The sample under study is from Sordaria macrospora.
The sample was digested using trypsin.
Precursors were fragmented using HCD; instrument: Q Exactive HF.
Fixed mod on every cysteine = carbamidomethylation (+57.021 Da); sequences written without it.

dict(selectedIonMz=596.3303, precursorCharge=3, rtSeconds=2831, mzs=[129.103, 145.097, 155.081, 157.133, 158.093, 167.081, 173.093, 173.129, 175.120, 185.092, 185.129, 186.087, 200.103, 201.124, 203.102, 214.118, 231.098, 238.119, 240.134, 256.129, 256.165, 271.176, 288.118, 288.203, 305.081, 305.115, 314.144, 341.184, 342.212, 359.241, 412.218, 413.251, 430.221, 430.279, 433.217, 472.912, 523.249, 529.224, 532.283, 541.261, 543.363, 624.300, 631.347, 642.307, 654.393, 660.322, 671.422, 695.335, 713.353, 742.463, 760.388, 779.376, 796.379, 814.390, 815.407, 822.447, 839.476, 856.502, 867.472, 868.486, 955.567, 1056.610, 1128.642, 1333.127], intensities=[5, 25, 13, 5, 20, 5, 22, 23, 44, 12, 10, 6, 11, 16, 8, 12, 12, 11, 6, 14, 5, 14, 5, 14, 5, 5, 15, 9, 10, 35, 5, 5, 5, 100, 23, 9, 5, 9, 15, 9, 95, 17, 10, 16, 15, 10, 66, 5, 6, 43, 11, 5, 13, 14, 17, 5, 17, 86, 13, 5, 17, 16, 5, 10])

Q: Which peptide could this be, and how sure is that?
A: ATTEGSLATVNAQIAAIR
How sure: secure, 99%

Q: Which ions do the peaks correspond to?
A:
- y4, 430.279
- y5, 543.363
- y8, 856.502
- y6, 671.422
- y1, 175.120
- y7, 742.463
- y3, 359.241
- a2, 145.097
- SL-CO internal, 173.129
- b2, 173.093
- y1-NH3, 158.093
- y9, 955.567
- y8-NH3, 839.476
- b7-H2O, 642.307
- y10, 1056.610
- SL internal, 201.124
- y6-NH3, 654.393
- y2, 288.203
- b9-H2O, 814.390
- b3-H2O, 256.129
- y2-NH3, 271.176
- b2-H2O, 155.081
- TE internal, 231.098
- TT-H2O internal, 185.092
- VN internal, 214.118
- AQ internal, 200.103
- LA internal, 185.129
- y3-NH3, 342.212
- b7, 660.322
- b6-H2O, 529.224
- TT internal, 203.102
- NA internal, 186.087
- b8-H2O, 713.353
- IAA internal, 256.165
- y4-NH3, 413.251
- TEG internal, 288.118
- LA-CO internal, 157.133

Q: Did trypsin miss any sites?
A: None.

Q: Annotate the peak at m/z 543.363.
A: The peak at m/z 543.363 is the ion y5, which here means the last 5 residues (IAAIR), charge 1+.

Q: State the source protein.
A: Valine--tRNA ligase, mitochondrial (SMACR_05409, A0A8S8ZMW2), residues 957 to 974.

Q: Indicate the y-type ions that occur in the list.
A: y1, y2, y3, y4, y5, y6, y7, y8, y9 and y10.